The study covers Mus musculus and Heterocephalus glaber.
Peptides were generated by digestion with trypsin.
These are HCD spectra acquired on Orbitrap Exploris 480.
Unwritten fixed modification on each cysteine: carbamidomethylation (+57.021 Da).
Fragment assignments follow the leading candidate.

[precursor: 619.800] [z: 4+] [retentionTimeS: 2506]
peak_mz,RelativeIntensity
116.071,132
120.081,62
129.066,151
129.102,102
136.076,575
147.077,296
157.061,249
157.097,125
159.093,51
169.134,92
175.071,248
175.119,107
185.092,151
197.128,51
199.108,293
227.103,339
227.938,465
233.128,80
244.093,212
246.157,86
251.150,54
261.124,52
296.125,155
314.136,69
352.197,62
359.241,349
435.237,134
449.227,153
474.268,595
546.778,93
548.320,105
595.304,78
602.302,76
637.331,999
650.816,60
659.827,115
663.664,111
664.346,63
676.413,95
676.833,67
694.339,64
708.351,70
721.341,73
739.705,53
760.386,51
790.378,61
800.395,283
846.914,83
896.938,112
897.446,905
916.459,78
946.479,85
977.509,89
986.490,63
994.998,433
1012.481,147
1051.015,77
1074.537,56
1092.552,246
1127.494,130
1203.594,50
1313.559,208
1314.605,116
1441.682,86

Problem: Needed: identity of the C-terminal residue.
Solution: R (arginine).

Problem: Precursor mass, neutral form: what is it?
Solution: The expression (m/z − 1.00728) × 4 evaluates to 2475.171 Da.

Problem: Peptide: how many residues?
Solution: 21 amino acid residues.

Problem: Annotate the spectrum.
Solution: 175.119 y1 | 246.157 y2 | 359.241 y3 | 474.268 y4 | 637.331 y5 | 800.395 y6 | 897.446 y7 | 449.227 y7++ | 1012.481 y8 | 1127.494 y9 | 1441.682 y11 | 721.341 y11++ | 896.938 y14++ | 946.479 y15++ | 994.998 y16++ | 663.664 y16+++ | 175.071 b2 | 790.378 b14++ | 986.490 y16-NH3++ | 1051.015 y17-NH3++ | 157.061 b2-H2O | 244.093 b3-H2O | 147.077 a2 | 157.097 internal-SP-CO | 169.134 internal-PV-CO | 185.092 internal-SP | 197.128 internal-PV | 199.108 internal-PE-CO | 227.103 internal-PE | 233.128 internal-PY-CO | 251.150 internal-HL | 261.124 internal-PY | 296.125 internal-SPE-H2O | 314.136 internal-SPE | 352.197 internal-THL | 435.237 internal-PVTH | 548.320 internal-PVTHL | 676.413 internal-PVTHLK | 136.076 imm. Y | 159.093 imm. W

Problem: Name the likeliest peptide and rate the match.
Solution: SSSPEPVTHLKWDDPYYDIAR
Certainty: 99%
Not ruled out: n/a

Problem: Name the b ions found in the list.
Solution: b2 and b14.

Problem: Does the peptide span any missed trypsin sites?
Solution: n = 1; after K11.